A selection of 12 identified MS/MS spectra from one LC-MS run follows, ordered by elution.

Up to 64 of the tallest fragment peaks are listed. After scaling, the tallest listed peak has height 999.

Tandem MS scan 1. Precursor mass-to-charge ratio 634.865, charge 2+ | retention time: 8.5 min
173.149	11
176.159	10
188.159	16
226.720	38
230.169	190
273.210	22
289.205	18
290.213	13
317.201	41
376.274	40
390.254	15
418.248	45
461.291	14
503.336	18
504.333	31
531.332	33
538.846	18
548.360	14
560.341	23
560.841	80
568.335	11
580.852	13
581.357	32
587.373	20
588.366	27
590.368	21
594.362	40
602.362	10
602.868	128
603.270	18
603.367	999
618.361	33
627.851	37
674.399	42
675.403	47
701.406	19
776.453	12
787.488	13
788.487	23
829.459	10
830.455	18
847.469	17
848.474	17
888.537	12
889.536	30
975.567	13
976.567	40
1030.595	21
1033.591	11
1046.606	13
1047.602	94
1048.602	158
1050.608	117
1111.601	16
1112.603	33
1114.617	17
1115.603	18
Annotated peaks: 376.27 [y1 +K(+229.16)], 504.33 [y2 +Q], 317.20 [b1 +(+229.16)-S], 418.25 [b2 +T], 531.33 [b3 +L], 618.36 [b4 +S], 587.37 [y3-CH4SO], 674.40 [y4-CH4SO], 787.49 [y5-CH4SO], 888.54 [y6-CH4SO], 701.41 [b5-CH4SO], 829.46 [b6-CH4SO], 289.21 [a1], 390.25 [a2], 503.34 [a3], 590.37 [a4], 602.87 [precursor-CH4SO²⁺], 230.17 [tag ion]
Peptide matches:
1) (+229.16)-STLSM(+15.99)QK(+229.16) (probable)
Stretches of unproven order: none

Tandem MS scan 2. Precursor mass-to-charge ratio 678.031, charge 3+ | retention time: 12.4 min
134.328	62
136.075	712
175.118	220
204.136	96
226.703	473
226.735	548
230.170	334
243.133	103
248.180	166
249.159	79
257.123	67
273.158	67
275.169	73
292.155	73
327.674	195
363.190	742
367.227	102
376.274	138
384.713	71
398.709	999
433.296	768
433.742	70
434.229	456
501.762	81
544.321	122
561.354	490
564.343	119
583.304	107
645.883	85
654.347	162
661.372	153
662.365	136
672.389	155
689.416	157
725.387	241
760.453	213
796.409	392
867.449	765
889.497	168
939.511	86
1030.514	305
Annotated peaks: 376.27 [y1 +K(+229.16)], 433.30 [y2 +G], 561.35 [y3 +Q], 689.42 [y4 +Q], 760.45 [y5 +A], 889.50 [y6 +E], 367.23 [b1 +(+229.16)-H], 583.30 [b3 +SE], 292.16 [b3²⁺], 654.35 [b4 +A], 327.67 [b4²⁺], 725.39 [b5 +A], 363.19 [b5²⁺], 796.41 [b6 +A], 398.71 [b6²⁺], 867.45 [b7 +A], 434.23 [b7²⁺], 1030.51 [b8 +Y], 544.32 [y3-NH3], 672.39 [y4-NH3], 243.13 [int(IE)], 257.12 [int(QQ)], 136.08 [imm. Y], 230.17 [tag ion]
Peptide matches:
1) (+229.16)-HSEAAAAYIEAQQGK(+229.16) (confident)
Stretches of unproven order: S2-E3

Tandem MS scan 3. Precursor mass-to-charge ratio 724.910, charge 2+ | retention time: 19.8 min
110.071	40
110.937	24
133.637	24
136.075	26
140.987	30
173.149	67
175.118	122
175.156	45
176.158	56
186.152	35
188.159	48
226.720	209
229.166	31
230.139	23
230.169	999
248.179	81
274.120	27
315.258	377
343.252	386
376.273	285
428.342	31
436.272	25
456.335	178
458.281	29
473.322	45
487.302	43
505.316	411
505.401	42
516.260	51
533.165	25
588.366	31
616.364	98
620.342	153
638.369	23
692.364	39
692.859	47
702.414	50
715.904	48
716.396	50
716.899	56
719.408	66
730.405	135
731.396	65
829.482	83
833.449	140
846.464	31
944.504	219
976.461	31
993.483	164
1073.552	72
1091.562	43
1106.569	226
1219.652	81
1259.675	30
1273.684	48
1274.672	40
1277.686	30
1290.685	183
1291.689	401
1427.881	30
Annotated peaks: 376.27 [y1 +K(+229.16)], 505.32 [y2 +E], 620.34 [y3 +D], 719.41 [y4 +V], 833.45 [y5 +N], 993.48 [y6 +C(+57.02)], 1106.57 [y7 +I], 343.25 [b1 +(+229.16)-I], 456.34 [b2 +I], 616.36 [b3 +C(+57.02)], 730.41 [b4 +N], 829.48 [b5 +V], 944.50 [b6 +D], 1073.55 [b7 +E], 487.30 [y2-H2O], 976.46 [y6-NH3], 315.26 [a1], 428.34 [a2], 588.37 [a3], 702.41 [a4], 715.90 [precursor-H2O²⁺], 716.40 [precursor-NH3²⁺], 274.12 [int(IC(+57.02))], 230.17 [tag ion], 716.90 [precursor-NH3²⁺+i]
Peptide matches:
1) (+229.16)-IIC(+57.02)NVDEK(+229.16) (confident)
Stretches of unproven order: none

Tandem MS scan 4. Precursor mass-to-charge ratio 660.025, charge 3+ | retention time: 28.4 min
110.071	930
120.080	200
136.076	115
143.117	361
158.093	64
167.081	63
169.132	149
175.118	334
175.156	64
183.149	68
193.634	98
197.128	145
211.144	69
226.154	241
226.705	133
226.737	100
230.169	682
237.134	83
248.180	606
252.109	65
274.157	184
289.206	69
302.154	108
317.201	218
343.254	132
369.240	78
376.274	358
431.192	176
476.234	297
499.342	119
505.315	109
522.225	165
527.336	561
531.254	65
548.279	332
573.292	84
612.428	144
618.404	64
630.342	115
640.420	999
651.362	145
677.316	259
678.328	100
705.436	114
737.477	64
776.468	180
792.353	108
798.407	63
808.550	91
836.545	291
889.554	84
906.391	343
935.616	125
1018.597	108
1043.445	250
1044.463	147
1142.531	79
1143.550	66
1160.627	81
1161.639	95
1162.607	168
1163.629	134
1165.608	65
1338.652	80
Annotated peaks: 175.12 [y1 +R], 548.28 [y4 +PFE], 677.32 [y5 +E], 792.35 [y6 +D], 906.39 [y7 +N], 1043.45 [y8 +H], 522.23 [y8²⁺], 1142.53 [y9 +V], 1338.65 [y11 +PV], 317.20 [b1 +(+229.16)-S], 527.34 [b3 +PL], 640.42 [b4 +L], 737.48 [b5 +P], 836.55 [b6 +V], 935.62 [b7 +V], 651.36 [b10²⁺ +HND], 158.09 [y1-NH3], 531.25 [y4-NH3], 289.21 [a1], 499.34 [a3], 612.43 [a4], 808.55 [a6], 169.13 [int(PV-CO)], 183.15 [int(PL-CO)], 197.13 [int(PV)], 211.14 [int(PL)], 237.13 [int(VH)], 252.11 [int(HN)], 110.07 [imm. H], 120.08 [imm. F], 230.17 [tag ion], 678.33 [y5+i], 1044.46 [y8+i], 1143.55 [y9+i]
Peptide matches:
1) (+229.16)-SPLLPVVHNDEPFER (confident)
Stretches of unproven order: P2-L3, P12-E14

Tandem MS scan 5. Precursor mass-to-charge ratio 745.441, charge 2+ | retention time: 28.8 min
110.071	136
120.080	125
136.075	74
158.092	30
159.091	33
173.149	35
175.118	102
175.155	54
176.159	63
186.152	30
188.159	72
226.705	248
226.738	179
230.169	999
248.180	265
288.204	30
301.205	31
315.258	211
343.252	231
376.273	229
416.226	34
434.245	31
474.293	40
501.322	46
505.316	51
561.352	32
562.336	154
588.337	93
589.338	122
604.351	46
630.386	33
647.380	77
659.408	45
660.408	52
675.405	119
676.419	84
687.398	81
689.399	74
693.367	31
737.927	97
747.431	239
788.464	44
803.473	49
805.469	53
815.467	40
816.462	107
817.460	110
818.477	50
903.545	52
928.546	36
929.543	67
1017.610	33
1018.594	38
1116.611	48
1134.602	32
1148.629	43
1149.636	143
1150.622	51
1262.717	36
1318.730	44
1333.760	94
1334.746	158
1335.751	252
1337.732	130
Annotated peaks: 376.27 [y1 +K(+229.16)], 505.32 [y2 +E], 562.34 [y3 +G], 675.41 [y4 +L], 803.47 [y5 +Q], 343.25 [b1 +(+229.16)-I], 474.29 [b2 +M], 588.34 [b3 +N], 687.40 [b4 +V], 815.47 [b5 +Q], 928.55 [b6 +L], 315.26 [a1], 659.41 [a4], 230.17 [tag ion], 676.42 [y4+i]
Peptide matches:
1) (+229.16)-IMNVQLGEK(+229.16) (confident)
Stretches of unproven order: none

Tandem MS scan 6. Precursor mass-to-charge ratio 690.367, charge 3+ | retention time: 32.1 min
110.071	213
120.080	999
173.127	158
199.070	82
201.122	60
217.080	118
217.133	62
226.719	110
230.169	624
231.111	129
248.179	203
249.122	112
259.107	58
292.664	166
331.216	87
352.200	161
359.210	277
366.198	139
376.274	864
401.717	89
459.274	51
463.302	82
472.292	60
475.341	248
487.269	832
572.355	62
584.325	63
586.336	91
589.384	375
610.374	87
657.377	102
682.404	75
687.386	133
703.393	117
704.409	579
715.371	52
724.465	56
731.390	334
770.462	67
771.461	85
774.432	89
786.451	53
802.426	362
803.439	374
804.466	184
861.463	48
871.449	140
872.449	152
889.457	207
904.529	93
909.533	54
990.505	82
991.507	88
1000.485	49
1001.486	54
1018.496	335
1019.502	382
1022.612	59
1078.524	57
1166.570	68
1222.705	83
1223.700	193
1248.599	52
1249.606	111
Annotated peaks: 376.27 [y1 +K(+229.16)], 475.34 [y2 +V], 589.38 [y3 +N], 704.41 [y4 +D], 904.53 [y6 +TV], 359.21 [b1 +(+229.16)-E], 487.27 [b2 +Q], 584.33 [b3 +P], 731.39 [b4 +F], 802.43 [b5 +A], 889.46 [b6 +S], 1018.50 [b7 +E], 572.36 [y3-NH3], 687.39 [y4-NH3], 786.45 [y5-NH3], 871.45 [b6-H2O], 1000.49 [b7-H2O], 1248.60 [b9-H2O], 331.22 [a1], 459.27 [a2], 703.39 [a4], 774.43 [a5], 861.46 [a6], 990.51 [a7], 173.13 [int(TV-CO)], 199.07 [int(SE-H2O)], 201.12 [int(TV)], 217.08 [int(SE)], 231.11 [int(FT-H2O)], 249.12 [int(FT)], 120.08 [imm. F], 230.17 [tag ion], 803.44 [b5+i], 872.45 [b6-H2O+i], 991.51 [a7+i], 1001.49 [b7-H2O+i], 1019.50 [b7+i]
Peptide matches:
1) (+229.16)-EQPFASEFTVDNVK(+229.16) (confident)
Stretches of unproven order: T9-V10

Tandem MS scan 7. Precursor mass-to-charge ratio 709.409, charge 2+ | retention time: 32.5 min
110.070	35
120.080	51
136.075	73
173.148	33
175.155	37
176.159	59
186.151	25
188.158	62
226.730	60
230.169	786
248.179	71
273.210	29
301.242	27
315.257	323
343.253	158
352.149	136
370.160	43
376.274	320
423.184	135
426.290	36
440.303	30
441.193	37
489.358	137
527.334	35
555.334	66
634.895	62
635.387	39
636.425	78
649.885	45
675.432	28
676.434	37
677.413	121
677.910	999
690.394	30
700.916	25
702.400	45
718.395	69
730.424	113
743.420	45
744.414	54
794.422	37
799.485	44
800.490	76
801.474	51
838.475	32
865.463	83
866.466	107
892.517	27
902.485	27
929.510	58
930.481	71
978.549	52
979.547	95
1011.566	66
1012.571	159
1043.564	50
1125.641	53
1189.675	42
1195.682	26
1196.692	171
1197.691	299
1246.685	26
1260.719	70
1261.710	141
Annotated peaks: 376.27 [y1 +K(+229.16)], 489.36 [y2 +I], 636.43 [y3 +F], 799.49 [y4 +Y], 343.25 [b1 +(+229.16)-I], 1011.57 [y6-CH4SO], 426.29 [b2-CH4SO], 555.33 [b3-CH4SO], 718.40 [b4-CH4SO], 865.46 [b5-CH4SO], 978.55 [b6-CH4SO], 315.26 [a1], 677.41 [precursor-CH4SO²⁺], 120.08 [imm. F], 136.08 [imm. Y], 230.17 [tag ion]
Peptide matches:
1) (+229.16)-IM(+15.99)EYFIK(+229.16) (confident)
Stretches of unproven order: M2-E3

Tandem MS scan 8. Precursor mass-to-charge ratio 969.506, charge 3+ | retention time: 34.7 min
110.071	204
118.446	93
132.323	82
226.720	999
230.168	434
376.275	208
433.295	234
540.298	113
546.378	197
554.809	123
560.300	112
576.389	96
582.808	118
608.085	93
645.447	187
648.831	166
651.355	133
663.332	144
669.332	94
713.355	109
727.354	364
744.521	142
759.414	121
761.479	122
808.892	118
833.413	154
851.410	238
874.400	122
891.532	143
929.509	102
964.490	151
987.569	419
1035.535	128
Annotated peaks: 376.28 [y1 +K(+229.16)], 433.30 [y2 +G], 546.38 [y3 +L], 645.45 [y4 +V], 744.52 [y5 +V], 582.81 [b10²⁺], 727.35 [b12²⁺ +C(+57.02)E], 808.89 [b13²⁺ +Y], 874.40 [b14²⁺ +M], 110.07 [imm. H], 230.17 [tag ion]
Peptide matches:
1) (+229.16)-AVVEGLGDHGC(+57.02)EYMTGGTVVVLGK(+229.16) (probable)
Stretches of unproven order: A1-G10, C11-E12, T15-V19

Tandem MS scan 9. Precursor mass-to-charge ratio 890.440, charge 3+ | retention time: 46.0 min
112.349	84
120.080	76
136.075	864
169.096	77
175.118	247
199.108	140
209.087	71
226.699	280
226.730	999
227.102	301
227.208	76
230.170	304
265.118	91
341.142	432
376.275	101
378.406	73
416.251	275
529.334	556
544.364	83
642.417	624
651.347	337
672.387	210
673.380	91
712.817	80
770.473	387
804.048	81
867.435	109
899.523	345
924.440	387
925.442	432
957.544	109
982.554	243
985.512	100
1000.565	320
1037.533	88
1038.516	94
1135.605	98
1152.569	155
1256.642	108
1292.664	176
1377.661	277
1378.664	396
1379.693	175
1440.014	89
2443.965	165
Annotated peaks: 175.12 [y1 +R], 651.35 [y5], 924.44 [y8 +GTD], 1037.53 [y9 +L], 1377.66 [y12 +PEN], 416.25 [b1 +(+229.16)-W], 529.33 [b2 +I], 642.42 [b3 +L], 770.47 [b4 +Q], 899.52 [b5 +E], 1000.57 [b6 +T], 1292.66 [b8 +YE], 982.55 [b6-H2O], 199.11 [int(EP-CO)], 227.10 [int(EP)], 265.12 [int(TY)], 341.14 [int(PEN)], 120.08 [imm. F], 136.08 [imm. Y], 230.17 [tag ion], 925.44 [y8+i], 1378.66 [y12+i]
Peptide matches:
1) (+229.16)-WILQETYEPENLGTDSFLER (probable)
Stretches of unproven order: Y7-E8, P9-N11, G13-D15, S16-E19

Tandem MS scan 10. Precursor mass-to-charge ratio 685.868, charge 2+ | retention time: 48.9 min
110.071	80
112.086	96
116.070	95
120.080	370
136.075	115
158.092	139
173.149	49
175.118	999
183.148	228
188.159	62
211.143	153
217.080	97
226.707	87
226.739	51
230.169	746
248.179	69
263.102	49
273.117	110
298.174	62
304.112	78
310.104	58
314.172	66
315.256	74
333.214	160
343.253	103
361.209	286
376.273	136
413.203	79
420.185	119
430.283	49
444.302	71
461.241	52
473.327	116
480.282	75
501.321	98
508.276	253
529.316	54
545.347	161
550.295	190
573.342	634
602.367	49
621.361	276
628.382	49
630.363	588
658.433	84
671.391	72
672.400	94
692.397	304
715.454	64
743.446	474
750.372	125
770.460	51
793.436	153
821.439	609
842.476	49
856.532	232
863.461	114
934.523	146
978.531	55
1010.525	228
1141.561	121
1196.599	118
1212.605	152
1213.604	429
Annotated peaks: 175.12 [y1 +R], 550.30 [y4 +IFD], 750.37 [y6 +AE], 863.46 [y7 +L], 1010.53 [y8 +F], 361.21 [b1 +(+229.16)-M], 508.28 [b2 +F], 621.36 [b3 +L], 692.40 [b4 +A], 821.44 [b5 +E], 934.52 [b6 +I], 158.09 [y1-NH3], 273.12 [y2-NH3], 420.19 [y3-NH3], 333.21 [a1], 480.28 [a2], 793.44 [a5], 263.10 [int(FD)], 314.17 [int(LAE)], 461.24 [int(FLAE)], 112.09 [imm. R-NH3], 120.08 [imm. F], 230.17 [tag ion]
Peptide matches:
1) (+229.16)-MFLAEIFDR (confident)
Stretches of unproven order: F7-D8

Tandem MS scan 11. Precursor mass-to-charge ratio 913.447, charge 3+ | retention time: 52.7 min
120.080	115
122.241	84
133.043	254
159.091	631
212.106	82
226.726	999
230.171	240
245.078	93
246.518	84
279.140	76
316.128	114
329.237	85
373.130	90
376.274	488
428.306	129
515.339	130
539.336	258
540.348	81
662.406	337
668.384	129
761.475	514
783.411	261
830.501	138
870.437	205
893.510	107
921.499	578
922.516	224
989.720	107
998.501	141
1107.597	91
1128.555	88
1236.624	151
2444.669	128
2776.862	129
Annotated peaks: 376.27 [y1 +K(+229.16)], 539.34 [y2 +Y], 668.38 [y3 +E], 783.41 [y4 +D], 870.44 [y5 +S], 998.50 [y6 +Q], 329.24 [b1 +(+229.16)-V], 428.31 [b2 +V], 515.34 [b3 +S], 662.41 [b4 +F], 761.48 [b5 +V], 921.50 [b6 +C(+57.02)], 1107.60 [b7 +W], 1236.62 [b8 +E], 893.51 [a6], 245.08 [int(DE)], 316.13 [int(WE)], 373.13 [int(DEQ)], 120.08 [imm. F], 133.04 [imm. C(cam)], 159.09 [imm. W], 230.17 [tag ion], 540.35 [y2+i], 922.52 [b6+i]
Peptide matches:
1) (+229.16)-VVSFVC(+57.02)WELFDEQSDEYK(+229.16) (confident)
Stretches of unproven order: L9-E12

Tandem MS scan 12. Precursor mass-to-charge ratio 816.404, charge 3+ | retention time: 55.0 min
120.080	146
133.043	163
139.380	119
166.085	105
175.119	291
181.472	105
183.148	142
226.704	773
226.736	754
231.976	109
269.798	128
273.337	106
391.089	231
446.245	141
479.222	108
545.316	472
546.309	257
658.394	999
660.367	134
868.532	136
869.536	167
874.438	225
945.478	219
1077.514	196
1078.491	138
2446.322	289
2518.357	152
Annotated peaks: 175.12 [y1 +R], 874.44 [y7], 945.48 [y8 +A], 446.25 [b2 +(+229.16)-ES], 545.32 [b3 +V], 658.39 [b4 +L], 868.53 [b6 +PI], 391.09 [int(C(+57.02)DD)], 133.04 [imm. C(cam)]
Peptide matches:
1) (+229.16)-ESVLPIC(+57.02)DDIMAVDWIADR (probable)
Stretches of unproven order: E1-S2, P5-I6, C7-M11, V13-D18

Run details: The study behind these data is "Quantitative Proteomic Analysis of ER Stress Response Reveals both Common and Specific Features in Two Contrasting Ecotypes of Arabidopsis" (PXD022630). The analysed material came from Arabidopsis thaliana. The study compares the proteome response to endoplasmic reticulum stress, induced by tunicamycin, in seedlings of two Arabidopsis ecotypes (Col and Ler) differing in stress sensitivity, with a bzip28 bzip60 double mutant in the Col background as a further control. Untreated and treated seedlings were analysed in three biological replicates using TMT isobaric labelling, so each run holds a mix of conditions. The sample: material: whole seedlings. The proteins were cleaved with trypsin. Instrument and fragmentation method: Q Exactive, HCD.